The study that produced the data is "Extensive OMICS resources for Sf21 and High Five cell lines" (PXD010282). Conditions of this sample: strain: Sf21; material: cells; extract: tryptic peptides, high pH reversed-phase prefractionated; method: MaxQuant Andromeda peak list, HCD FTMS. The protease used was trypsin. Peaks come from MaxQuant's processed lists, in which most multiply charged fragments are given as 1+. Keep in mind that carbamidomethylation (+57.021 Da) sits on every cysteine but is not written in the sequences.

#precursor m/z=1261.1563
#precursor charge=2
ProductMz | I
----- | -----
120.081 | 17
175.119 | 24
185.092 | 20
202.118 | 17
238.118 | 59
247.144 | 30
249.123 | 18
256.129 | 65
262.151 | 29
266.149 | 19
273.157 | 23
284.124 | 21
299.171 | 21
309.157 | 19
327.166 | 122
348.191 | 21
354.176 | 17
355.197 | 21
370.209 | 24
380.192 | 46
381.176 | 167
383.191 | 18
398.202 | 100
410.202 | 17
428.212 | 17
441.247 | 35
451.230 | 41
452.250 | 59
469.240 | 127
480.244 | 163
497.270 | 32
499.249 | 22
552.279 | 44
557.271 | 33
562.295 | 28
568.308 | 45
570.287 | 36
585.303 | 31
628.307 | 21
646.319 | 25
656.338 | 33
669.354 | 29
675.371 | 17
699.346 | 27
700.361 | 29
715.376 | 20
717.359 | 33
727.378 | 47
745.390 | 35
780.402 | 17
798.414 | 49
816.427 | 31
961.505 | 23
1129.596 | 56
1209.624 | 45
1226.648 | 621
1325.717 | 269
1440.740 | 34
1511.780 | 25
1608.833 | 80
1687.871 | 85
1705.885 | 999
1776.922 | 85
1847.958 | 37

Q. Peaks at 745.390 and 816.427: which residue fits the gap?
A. Gap 71.037: alanine (A), residue mass 71.037.

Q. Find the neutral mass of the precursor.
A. M = (m/z − 1.00728) × 2 = 2520.298 Da.

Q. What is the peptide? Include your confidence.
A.
1) VFTPSAAAAPPADVPPAGTQINSVSR: 0.99

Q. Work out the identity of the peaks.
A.
y_17: 1705.885
y_12: 1226.648
y_13: 1325.717
internal PPAD: 381.176
internal PPADV: 480.244
internal PSAAAA: 469.240
internal PSAA: 327.166
internal PSAAA: 398.202
y_17-H2O: 1687.871
y_18: 1776.922
y_16: 1608.833
internal PSA: 256.129
internal PSA-H2O: 238.118
y_11: 1129.596
b_9-H2O: 798.414
b_8-H2O: 727.378
internal PAGTQI: 568.308
y_12-NH3: 1209.624
internal PPAGTQ: 552.279
y_19: 1847.958
b_8: 745.390
y_14: 1440.740
b_7-H2O: 656.338
b_6-H2O: 585.303
b_9: 816.427
b_2: 247.144
y_2: 262.151
y_5: 562.295
y_15: 1511.780
y_1: 175.119
y_9: 961.505
internal PAD: 284.124
b_3: 348.191
internal PS: 185.092
internal APP: 266.149
internal FT: 249.123
internal PADV: 383.191
y_6: 675.371
F immonium: 120.081

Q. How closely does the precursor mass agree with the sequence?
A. Computed m/z 1261.1559, giving +0.3 ppm error.

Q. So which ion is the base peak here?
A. m/z 1705.885 represents y_17, namely the last 17 residues (PPADVPPAGTQINSVSR), charge 1+.

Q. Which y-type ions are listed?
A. y1, y2, y5, y6, y9, y11, y12, y13, y14, y15, y16, y17, y18 and y19.